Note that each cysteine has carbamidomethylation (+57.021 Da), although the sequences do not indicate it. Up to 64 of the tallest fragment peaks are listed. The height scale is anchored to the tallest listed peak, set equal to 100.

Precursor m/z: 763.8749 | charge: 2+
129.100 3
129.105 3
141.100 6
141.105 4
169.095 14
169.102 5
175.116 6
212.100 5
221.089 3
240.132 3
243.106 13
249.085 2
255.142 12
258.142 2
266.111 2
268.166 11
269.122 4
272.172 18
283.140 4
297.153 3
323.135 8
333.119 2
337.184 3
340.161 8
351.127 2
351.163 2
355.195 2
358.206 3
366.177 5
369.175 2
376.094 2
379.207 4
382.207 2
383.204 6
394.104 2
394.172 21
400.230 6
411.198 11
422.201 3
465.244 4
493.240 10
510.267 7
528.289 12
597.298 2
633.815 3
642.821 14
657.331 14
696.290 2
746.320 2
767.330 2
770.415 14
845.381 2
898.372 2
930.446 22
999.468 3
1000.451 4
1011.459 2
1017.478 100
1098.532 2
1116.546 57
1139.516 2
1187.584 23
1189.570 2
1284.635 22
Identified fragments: 175.116 = y1, 272.172 = y2, 400.230 = y3, 528.289 = y4, 657.331 = y5, 770.415 = y6, 930.446 = y7, 1017.478 = y8, 1116.546 = y9, 1187.584 = y10, 1284.635 = y11, 642.821 = y11++, 243.106 = b3, 340.161 = b4, 411.198 = b5, 510.267 = b6, 597.298 = b7, 255.142 = y2-NH3, 383.204 = y3-NH3, 1000.451 = y8-NH3, 1098.532 = y9-H2O, 633.815 = y11-H2O++, 323.135 = b4-NH3, 394.172 = b5-NH3, 493.240 = b6-NH3, 268.166 = int(PAV), 269.122 = int(GNP), 283.140 = int(NPA), 355.195 = int(PAVS), 382.207 = int(NPAV)
Best candidate: AGNPAVSCLEQQPR
ID confidence: very high
Modified residues: only the fixed ones
Theoretical neutral mass: 1525.7307 Da
Bond coverage: 11 of 13
Protein's organism: Homo sapiens
Observed mass: 1525.735 Da

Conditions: The analysed material came from Homo sapiens. Sample details: clinical group: histologically normal; time: adult; material: B cells; extract: basic reversed-phase peptide fractionation; method: basic reversed-phase fractionation, LTQ Orbitrap Elite; fraction: 20. Tandem mass spectra were obtained by HCD.